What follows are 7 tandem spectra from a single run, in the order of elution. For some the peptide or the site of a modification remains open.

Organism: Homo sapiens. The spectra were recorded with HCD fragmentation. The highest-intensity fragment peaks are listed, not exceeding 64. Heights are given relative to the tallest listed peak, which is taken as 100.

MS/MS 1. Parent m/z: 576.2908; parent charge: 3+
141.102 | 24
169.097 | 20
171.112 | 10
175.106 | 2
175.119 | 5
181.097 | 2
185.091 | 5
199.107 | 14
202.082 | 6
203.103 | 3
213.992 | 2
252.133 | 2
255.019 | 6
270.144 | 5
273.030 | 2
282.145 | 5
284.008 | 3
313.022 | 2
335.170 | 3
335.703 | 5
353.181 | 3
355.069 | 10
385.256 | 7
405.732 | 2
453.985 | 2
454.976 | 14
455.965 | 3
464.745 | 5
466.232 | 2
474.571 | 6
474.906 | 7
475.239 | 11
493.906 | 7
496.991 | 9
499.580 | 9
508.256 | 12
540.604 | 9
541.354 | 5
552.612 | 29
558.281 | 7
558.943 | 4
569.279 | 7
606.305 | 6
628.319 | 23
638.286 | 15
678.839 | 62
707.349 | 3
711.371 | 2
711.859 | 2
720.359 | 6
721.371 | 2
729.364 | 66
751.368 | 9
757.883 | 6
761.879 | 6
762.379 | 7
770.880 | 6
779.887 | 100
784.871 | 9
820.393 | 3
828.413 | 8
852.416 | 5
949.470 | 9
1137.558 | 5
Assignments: 779.887 y13 2+, 729.364 y12 2+, 678.839 y11 2+, 552.612 y14 3+, 141.102 a2, 628.319 y10 2+, 169.097 b2, 199.107 internal-PT, 171.112 internal-PT-CO, 828.413 y14 2+, 569.279 y9-NH3 2+, 385.256 y3, 770.880 y13-H2O 2+, 720.359 y12-H2O 2+, 175.119 y1, 270.144 b3, 335.703 y5 2+, 464.745 y7 2+, 541.354 y4, 185.091 internal-TT-H2O, 1137.558 y9-NH3, 353.181 b4-H2O, 203.103 internal-TT, 181.097 internal-PT-H2O, 175.106 internal-TT-CO, 252.133 b3-H2O
Proposed sequence: APTTTTPEEEERPLR
Confidence: 0.99
Other possibilities: nothing close
Calculated mass: 1725.8533 Da; Intensity explained: 65%; Bonds covered: 10 of 14; Precursor neutral mass: 1725.851 Da

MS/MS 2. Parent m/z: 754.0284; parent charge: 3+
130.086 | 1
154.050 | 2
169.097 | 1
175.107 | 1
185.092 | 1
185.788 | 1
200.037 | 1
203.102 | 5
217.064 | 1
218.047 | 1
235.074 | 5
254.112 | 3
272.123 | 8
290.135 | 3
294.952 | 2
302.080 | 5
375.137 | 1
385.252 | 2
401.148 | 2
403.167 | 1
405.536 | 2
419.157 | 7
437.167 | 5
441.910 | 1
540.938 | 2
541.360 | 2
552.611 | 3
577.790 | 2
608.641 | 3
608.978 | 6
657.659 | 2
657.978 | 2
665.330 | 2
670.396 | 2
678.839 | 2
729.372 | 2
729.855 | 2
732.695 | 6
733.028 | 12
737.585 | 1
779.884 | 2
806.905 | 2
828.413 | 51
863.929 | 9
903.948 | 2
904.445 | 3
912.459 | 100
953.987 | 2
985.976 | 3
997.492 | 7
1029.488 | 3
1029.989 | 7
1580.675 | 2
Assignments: 912.459 y16 2+, 828.413 y14 2+, 733.028 prec-CH4SO 3+ isotope, 863.929 y15 2+, 272.123 b3-H2O, 419.157 b4-H2O, 997.492 y18-CH4SO 2+, 1029.989 y18 2+ isotope, 732.695 prec-CH4SO 3+, 235.074 internal-SM[+15.9949], 203.102 b2, 437.167 b4, 1029.488 y18 2+, 290.135 b3, 904.445 y16-NH3 2+ isotope, 985.976 y17 2+, 678.839 y11 2+, 670.396 y5, 577.790 y9 2+, 541.360 y4, 779.884 y13 2+, 903.948 y16-NH3 2+, 729.372 y12 2+, 385.252 y3, 175.107 a2, 185.092 b2-H2O, 217.064 internal-SM[+15.9949]-H2O, 169.097 internal-PA
Proposed sequence: TTSM[+15.9949]PAPTTTTPEEEERPLR
Confidence: 0.99
Other possibilities: nothing close
Calculated mass: 2259.0689 Da; Intensity explained: 83%; Bonds covered: 12 of 19; Precursor neutral mass: 2259.063 Da

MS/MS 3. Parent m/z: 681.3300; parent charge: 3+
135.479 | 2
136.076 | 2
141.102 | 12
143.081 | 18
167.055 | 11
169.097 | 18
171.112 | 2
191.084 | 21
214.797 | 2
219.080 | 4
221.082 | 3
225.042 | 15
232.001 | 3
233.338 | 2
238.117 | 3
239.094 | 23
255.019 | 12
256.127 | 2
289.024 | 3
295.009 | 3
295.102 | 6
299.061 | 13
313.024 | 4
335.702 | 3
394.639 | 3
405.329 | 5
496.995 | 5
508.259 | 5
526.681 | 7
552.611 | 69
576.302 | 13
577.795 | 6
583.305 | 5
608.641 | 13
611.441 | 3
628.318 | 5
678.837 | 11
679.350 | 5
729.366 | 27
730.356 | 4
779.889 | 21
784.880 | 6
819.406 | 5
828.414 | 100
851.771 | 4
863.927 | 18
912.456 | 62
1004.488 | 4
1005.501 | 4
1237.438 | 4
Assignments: 828.414 y14 2+, 912.456 y16 2+, 729.366 y12 2+, 779.889 y13 2+, 191.084 a2, 863.927 y15 2+, 169.097 internal-PA, 608.641 y16 3+, 141.102 internal-PA-CO, 678.837 y11 2+, 577.795 y9 2+, 819.406 y14-H2O 2+, 628.318 y10 2+, 219.080 b2, 335.702 y5 2+
Proposed sequence: SMPAPTTTTPEEEERPLR
Confidence: 0.99
Other possibilities: nothing close
Calculated mass: 2040.9786 Da; Intensity explained: 54%; Bonds covered: 9 of 17; Precursor neutral mass: 2040.968 Da

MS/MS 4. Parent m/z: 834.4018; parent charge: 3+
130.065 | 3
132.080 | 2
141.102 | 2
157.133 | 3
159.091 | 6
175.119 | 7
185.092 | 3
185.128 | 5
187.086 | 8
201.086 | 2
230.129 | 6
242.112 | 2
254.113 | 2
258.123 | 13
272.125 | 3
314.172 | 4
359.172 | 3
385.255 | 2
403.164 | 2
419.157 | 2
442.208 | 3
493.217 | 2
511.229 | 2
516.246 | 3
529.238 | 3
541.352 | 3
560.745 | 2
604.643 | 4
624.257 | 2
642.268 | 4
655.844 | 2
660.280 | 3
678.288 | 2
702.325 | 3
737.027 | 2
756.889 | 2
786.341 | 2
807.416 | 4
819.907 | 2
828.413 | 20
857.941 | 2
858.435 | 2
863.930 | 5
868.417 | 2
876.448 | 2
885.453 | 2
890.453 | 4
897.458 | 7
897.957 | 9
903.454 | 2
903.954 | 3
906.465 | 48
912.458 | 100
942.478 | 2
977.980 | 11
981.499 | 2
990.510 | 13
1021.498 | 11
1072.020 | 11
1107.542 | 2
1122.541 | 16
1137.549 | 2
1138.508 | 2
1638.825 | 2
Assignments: 912.458 y16 2+, 828.413 y14 2+, 1122.541 y20 2+, 258.123 b2, 977.980 y17 2+, 1021.498 y18 2+, 1072.020 y19 2+, 175.119 y1, 230.129 a2, 159.091 immonium W, 863.930 y15 2+, 359.172 b3, 529.238 b5-H2O, 903.954 y16-NH3 2+, 660.280 b6-H2O, 541.352 y4, 442.208 b4-H2O, 385.255 y3, 1137.549 y9-NH3, 903.454 y16-H2O 2+, 678.288 b6, 819.907 y14-NH3 2+
Proposed sequence: AWTTSMPAPTTTTPEEEERPLR
Confidence: 0.90
Other possibilities: nothing close
Calculated mass: 2500.1904 Da; Intensity explained: 57%; Bonds covered: 10 of 21; Precursor neutral mass: 2500.184 Da

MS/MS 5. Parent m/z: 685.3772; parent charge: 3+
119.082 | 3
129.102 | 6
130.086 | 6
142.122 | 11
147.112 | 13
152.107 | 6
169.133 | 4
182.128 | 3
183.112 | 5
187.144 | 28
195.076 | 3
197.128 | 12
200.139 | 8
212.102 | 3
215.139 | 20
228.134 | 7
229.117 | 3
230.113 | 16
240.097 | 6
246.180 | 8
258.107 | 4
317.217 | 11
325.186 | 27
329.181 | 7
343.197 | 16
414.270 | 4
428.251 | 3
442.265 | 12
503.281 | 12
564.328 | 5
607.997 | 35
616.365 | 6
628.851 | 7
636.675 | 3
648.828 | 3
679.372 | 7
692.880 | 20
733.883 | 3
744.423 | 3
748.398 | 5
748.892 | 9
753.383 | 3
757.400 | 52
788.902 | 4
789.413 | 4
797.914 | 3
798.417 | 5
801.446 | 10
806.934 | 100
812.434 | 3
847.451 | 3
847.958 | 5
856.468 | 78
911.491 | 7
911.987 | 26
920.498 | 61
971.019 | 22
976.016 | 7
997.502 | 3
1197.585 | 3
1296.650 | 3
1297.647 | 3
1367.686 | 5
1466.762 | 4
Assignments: 806.934 y13 2+, 856.468 y14 2+, 920.498 y15 2+, 757.400 y12 2+, 187.144 a2, 325.186 b3-H2O, 911.987 y15-NH3 2+, 971.019 y16 2+, 215.139 b2, 692.880 y11 2+, 230.113 internal-TQ, 343.197 b3, 197.128 b2-H2O, 442.265 b4, 748.892 b12 2+, 200.139 internal-QV-CO, 911.491 y15-H2O 2+, 329.181 internal-TQV, 679.372 prec-H2O 3+, 628.851 y10 2+, 228.134 internal-QV, 240.097 internal-EQ-H2O, 748.398 y12-H2O 2+, 847.958 y14-NH3 2+, 564.328 y9 2+, 798.417 y13-NH3 2+, 258.107 internal-EQ, 414.270 a4, 428.251 internal-TQVV, 229.117 internal-VE, 212.102 internal-TQ-H2O
Proposed sequence: LTQVVEQERQERQ[+0.9840]ALLL
Confidence: 0.90
Other possibilities: LTQVVEQERQ[+0.9840]ERQALLL (confidence 0.05)
Too few site-determining ions to place the modification firmly.
Calculated mass: 2053.1168 Da; Intensity explained: 74%; Bonds covered: 9 of 16; Precursor neutral mass: 2053.110 Da

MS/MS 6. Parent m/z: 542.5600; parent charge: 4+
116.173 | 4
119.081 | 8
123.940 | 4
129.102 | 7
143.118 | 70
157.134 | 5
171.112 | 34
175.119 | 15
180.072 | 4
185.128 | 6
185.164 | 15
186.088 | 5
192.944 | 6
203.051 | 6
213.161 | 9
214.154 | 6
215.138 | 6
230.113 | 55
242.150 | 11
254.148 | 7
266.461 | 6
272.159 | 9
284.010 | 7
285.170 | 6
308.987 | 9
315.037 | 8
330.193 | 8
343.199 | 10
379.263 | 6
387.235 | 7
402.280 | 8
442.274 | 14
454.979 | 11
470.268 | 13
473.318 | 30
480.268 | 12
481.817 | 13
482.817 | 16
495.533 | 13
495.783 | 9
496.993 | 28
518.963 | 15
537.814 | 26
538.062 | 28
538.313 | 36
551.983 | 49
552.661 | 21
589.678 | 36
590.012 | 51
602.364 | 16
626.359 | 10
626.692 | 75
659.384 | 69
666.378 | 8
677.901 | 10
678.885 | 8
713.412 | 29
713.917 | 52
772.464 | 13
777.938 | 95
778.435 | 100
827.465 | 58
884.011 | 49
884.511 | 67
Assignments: 778.435 y15 2+ isotope, 777.938 y15 2+, 143.118 a2, 659.384 y6, 884.511 y17 2+ isotope, 827.465 y16 2+, 590.012 y17 3+ isotope, 551.983 y16 3+, 884.011 y17 2+, 538.313 prec-NH3 4+, 589.678 y17 3+, 171.112 b2, 473.318 y4, 713.412 y14 2+, 538.062 prec-H2O 4+, 602.364 y5, 185.164 internal-LV-CO, 518.963 y15 3+, 175.119 y1, 772.464 y7, 470.268 y9-H2O 2+, 242.150 internal-QL, 677.901 y13 2+, 272.159 b3, 213.161 internal-LV, 402.280 y3, 666.378 y19 3+, 330.193 y6 2+, 254.148 b3-H2O, 214.154 internal-QL-CO, 215.138 internal-LT, 186.088 internal-GQ
Proposed sequence: GLTQ[+0.9840]LVEAARGLGQLGEAVKR
Confidence: 0.60
Other possibilities: GLTQLVEAARGLGQLGEAVKR via the M+1 peak (confidence 0.35)
Either deamidation, or the instrument picked a heavier isotope.
Precursor neutral mass: 2166.211 Da

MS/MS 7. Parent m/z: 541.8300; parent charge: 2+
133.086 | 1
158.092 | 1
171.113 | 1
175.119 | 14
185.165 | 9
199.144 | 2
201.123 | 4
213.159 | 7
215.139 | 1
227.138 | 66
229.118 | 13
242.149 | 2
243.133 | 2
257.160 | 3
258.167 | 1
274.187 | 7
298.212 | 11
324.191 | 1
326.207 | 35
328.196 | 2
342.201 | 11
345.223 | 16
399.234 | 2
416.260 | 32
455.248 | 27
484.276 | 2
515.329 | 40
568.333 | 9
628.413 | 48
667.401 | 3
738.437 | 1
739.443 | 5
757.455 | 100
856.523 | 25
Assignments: 757.455 y7, 227.138 b2, 628.413 y6, 515.329 y5, 326.207 b3, 416.260 y4, 455.248 b4, 856.523 y8, 345.223 y3, 175.119 y1, 229.118 internal-VE, 342.201 internal-LVE, 298.212 a3, 185.165 internal-LV-CO, 568.333 b5, 213.159 internal-LV, 274.187 y2, 739.443 y7-H2O, 201.123 internal-VE-CO, 667.401 b6, 257.160 y2-NH3, 328.196 y3-NH3, 199.144 a2, 399.234 y4-NH3, 242.149 internal-VAA, 243.133 internal-EL, 158.092 y1-NH3, 324.191 internal-LVE-H2O, 215.139 internal-EL-CO, 171.113 internal-VA, 258.167 y5 2+, 738.437 b7
Proposed sequence: [+42.0106]-ALVELVAAVR
Confidence: 0.99
Other possibilities: nothing close
Calculated mass: 1081.6495 Da; Intensity explained: 99%; Bonds covered: 8 of 9; Precursor neutral mass: 1081.645 Da